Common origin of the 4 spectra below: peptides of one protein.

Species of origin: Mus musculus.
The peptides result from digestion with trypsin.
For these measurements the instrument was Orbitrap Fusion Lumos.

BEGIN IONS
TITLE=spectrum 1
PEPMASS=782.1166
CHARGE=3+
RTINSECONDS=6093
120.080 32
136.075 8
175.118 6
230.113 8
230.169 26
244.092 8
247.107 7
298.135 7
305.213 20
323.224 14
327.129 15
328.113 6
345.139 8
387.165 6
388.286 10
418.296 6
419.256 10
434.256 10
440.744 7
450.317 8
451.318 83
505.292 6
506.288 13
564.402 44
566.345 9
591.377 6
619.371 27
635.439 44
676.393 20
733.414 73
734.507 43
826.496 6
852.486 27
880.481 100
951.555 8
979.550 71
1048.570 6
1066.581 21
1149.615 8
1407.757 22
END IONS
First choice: [TMTpro]-NSLGGFVSTQDTVVALK[TMTpro] (99%)
Fragment ions: 451.318 = y1 | 564.402 = y2 | 635.439 = y3 | 734.507 = y4 | 419.256 = b1 | 506.288 = b2 | 619.371 = b3 | 676.393 = b4 | 733.414 = b5 | 880.481 = b6 | 979.550 = b7 | 1066.581 = b8 | 1048.570 = b8-H2O | 1149.615 = b9-H2O | 591.377 = a3 | 852.486 = a6 | 951.555 = a7 | 230.113 = int(TQ) | 244.092 = int(QD) | 327.129 = int(TQD-H2O) | 345.139 = int(TQD) | 120.080 = imm(F) | 305.213 = tag ion

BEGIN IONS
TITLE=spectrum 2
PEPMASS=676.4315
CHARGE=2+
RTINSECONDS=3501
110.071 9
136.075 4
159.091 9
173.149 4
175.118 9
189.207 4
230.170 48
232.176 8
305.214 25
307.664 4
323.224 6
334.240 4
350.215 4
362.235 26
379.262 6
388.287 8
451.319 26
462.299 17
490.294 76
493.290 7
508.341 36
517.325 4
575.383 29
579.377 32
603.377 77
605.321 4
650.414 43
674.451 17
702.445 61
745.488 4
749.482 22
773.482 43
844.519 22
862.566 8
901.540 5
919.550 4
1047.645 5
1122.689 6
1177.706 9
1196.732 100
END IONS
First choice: [TMTpro]-GQLVAAGK[TMTpro] (99%)
Fragment ions: 451.319 = y1 | 508.341 = y2 | 579.377 = y3 | 650.414 = y4 | 749.482 = y5 | 862.566 = y6 | 362.235 = b1 | 490.294 = b2 | 603.377 = b3 | 702.445 = b4 | 773.482 = b5 | 844.519 = b6 | 901.540 = b7 | 334.240 = a1 | 462.299 = a2 | 575.383 = a3 | 674.451 = a4 | 745.488 = a5 | 305.214 = tag ion

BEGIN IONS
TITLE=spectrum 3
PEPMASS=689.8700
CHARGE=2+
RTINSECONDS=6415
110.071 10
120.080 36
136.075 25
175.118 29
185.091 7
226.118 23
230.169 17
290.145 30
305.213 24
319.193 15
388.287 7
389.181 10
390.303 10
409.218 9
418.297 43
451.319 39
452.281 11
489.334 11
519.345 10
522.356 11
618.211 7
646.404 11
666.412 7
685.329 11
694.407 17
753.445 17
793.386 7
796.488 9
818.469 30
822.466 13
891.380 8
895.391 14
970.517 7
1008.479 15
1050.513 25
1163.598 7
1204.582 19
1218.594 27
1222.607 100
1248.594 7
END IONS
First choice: [TMTpro]-FLEFEFSR (98%)
Fragment ions: 175.118 = y1 | 409.218 = y3 | 685.329 = y5 | 452.281 = b1 | 694.407 = b3 | 970.517 = b5 | 666.412 = a3 | 120.080 = imm(F) | 305.213 = tag ion

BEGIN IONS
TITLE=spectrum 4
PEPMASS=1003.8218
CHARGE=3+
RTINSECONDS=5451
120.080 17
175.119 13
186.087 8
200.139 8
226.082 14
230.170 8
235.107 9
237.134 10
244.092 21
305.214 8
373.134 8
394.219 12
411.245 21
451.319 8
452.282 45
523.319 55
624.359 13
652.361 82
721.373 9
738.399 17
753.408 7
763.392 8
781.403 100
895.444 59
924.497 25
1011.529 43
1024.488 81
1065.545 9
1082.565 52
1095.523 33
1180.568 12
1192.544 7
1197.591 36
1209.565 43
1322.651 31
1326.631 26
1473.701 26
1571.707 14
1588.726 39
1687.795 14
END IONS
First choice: [TMTpro]-FAEENEANLVDFEDASSVNNVHVR (99%)
Fragment ions: 175.119 = y1 | 411.245 = y3 | 624.359 = y5 | 738.399 = y6 | 924.497 = y8 | 1011.529 = y9 | 1082.565 = y10 | 1197.591 = y11 | 1326.631 = y12 | 1473.701 = y13 | 1588.726 = y14 | 1687.795 = y15 | 452.282 = b1 | 523.319 = b2 | 652.361 = b3 | 781.403 = b4 | 895.444 = b5 | 1024.488 = b6 | 1095.523 = b7 | 1209.565 = b8 | 1322.651 = b9 | 394.219 = y3-NH3 | 721.373 = y6-NH3 | 1065.545 = y10-NH3 | 1180.568 = y11-NH3 | 1571.707 = y14-NH3 | 763.392 = b4-H2O | 1192.544 = b8-NH3 | 753.408 = a4 | 186.087 = int(AN) | 226.082 = int(EN-H2O) | 237.134 = int(VH) | 244.092 = int(EN) | 373.134 = int(EEN) | 120.080 = imm(F) | 305.214 = tag ion

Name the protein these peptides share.
CD109 antigen (Cd109, Q8R422).

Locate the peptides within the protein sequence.
GQLVAAGK (506-513), FAEENEANLVDFEDASSVNNVHVR (666-689), FLEFEFSR (1076-1083), NSLGGFVSTQDTVVALK (1174-1190).

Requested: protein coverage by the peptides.
57 of 1442 residues, which is 4%.